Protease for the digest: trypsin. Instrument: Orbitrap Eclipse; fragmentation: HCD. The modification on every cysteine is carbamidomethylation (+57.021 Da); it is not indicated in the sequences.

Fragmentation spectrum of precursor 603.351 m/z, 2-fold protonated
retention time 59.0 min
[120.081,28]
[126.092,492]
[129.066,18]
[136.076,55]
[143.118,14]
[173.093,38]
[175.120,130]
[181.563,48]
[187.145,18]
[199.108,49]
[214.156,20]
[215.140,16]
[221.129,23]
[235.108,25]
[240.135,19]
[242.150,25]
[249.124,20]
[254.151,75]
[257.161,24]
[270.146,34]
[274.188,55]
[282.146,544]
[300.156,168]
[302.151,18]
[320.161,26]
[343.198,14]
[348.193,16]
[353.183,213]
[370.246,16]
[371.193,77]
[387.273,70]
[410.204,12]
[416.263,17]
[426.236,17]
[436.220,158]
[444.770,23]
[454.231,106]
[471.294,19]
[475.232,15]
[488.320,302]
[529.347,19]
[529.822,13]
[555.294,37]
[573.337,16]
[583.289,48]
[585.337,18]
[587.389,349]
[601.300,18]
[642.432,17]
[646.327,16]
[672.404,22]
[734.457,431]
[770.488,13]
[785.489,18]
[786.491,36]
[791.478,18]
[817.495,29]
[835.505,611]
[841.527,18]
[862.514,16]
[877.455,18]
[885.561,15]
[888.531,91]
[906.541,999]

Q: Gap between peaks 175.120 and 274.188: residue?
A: Peak-to-peak difference 99.068; matches valine (V), residue mass 99.068.

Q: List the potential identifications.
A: EK[Acetyl]ATFVTLVR
ID confidence: 99%

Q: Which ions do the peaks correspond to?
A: 175.120 [y1] | 274.188 [y2] | 387.273 [y3] | 488.320 [y4] | 587.389 [y5] | 734.457 [y6] | 835.505 [y7] | 906.541 [y8] | 300.156 [b2] | 371.193 [b3] | 257.161 [y2-NH3] | 370.246 [y3-NH3] | 471.294 [y4-NH3] | 817.495 [y7-H2O] | 888.531 [y8-H2O] | 444.770 [y8-H2O(2+)] | 529.822 [y9-H2O(2+)] | 282.146 [b2-H2O] | 353.183 [b3-H2O] | 454.231 [b4-H2O] | 601.300 [b5-H2O] | 343.198 [a3] | 173.093 [int. AT] | 187.145 [int. TL-CO] | 214.156 [int. K[Acetyl]A-CO] | 215.140 [int. TL] | 221.129 [int. TF-CO] | 242.150 [int. K[Acetyl]A] | 249.124 [int. TF] | 302.151 [int. ATF-H2O] | 320.161 [int. ATF] | 348.193 [int. TFV] | 120.081 [immonium F] | 126.092 [immonium K(ac)-NH3] | 143.118 [immonium K(ac)]

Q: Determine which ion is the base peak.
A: m/z 906.541 represents y8, namely the last 8 residues (ATFVTLVR), charge 1+.